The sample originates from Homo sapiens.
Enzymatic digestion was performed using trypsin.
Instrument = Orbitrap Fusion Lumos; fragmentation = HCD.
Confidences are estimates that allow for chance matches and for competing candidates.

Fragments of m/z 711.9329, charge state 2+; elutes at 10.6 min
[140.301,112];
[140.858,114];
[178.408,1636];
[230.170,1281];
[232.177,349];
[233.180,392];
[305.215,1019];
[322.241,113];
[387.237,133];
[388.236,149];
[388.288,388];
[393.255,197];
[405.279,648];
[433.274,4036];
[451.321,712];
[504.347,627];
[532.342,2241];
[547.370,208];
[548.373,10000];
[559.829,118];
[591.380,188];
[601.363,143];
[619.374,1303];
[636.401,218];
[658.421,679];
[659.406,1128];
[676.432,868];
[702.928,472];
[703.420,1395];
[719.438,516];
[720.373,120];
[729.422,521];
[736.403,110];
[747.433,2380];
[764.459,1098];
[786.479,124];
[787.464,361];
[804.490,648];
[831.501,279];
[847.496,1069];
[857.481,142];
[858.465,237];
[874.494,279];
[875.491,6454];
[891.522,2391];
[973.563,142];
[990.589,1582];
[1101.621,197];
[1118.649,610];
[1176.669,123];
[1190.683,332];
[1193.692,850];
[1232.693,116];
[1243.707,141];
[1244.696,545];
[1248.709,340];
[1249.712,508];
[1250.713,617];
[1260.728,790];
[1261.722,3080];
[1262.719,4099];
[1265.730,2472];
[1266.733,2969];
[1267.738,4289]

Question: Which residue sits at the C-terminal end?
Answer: Lysine, written K.

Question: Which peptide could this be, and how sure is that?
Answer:
1. (tmtpro)-QVSQQPK(tmtpro) [firm]

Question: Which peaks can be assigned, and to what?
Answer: 305.215 intact tag | 405.279 a1 | 433.274 b1 | 451.321 y1 | 504.347 a2 | 532.342 b2 | 548.373 y2 | 591.380 a3 | 601.363 b3-H2O | 619.374 b3 | 658.421 y3-H2O | 659.406 y3-NH3 | 676.432 y3 | 702.928 p-H2O 2+ | 703.420 p-NH3 2+ | 719.438 a4 | 729.422 b4-H2O | 747.433 b4 | 786.479 y4-H2O | 787.464 y4-NH3 | 804.490 y4 | 847.496 a5 | 857.481 b5-H2O | 858.465 b5-NH3 | 874.494 y5-NH3 | 875.491 b5 | 891.522 y5 | 973.563 y6-NH3 | 990.589 y6

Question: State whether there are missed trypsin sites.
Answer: There are none.

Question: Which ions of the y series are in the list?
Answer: y1, y2, y3, y4, y5 and y6.

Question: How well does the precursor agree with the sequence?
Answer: Theoretical m/z 711.9317; mass error +1.7 ppm.